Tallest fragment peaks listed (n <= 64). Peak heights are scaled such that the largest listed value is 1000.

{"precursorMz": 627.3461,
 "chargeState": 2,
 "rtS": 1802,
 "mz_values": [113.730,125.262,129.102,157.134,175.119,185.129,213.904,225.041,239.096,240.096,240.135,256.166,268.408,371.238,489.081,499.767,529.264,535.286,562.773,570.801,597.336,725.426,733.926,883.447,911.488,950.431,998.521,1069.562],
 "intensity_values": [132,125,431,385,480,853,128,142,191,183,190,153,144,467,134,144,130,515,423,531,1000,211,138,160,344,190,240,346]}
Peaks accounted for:
- y1, 175.119
- y3, 371.238
- y5, 597.336
- y6, 725.426
- y8, 911.488
- y9, 998.521
- y9++, 499.767
- y10, 1069.562
- y10++, 535.286
- y11++, 570.801
- b2, 185.129
- b3, 256.166
- b6, 529.264
- b9, 883.447
- a2, 157.134
Assignment: LAASGEKPEPVR (0.99)
Theoretical neutral mass: 1252.6776 Da; Backbone bonds with an ion: 8 of 11; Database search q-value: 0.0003; Protein match: Uncharacterized protein (CHLRE_08g360900v5, A8J493); Position in protein: 66-77; Species: Chlamydomonas reinhardtii; Order not fixed by the main ion series: G5-E6, P8-E9, P10-V11

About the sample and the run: Species of origin: Chlamydomonas reinhardtii. Digestion enzyme: trypsin. Mass spectrometer: Q Exactive.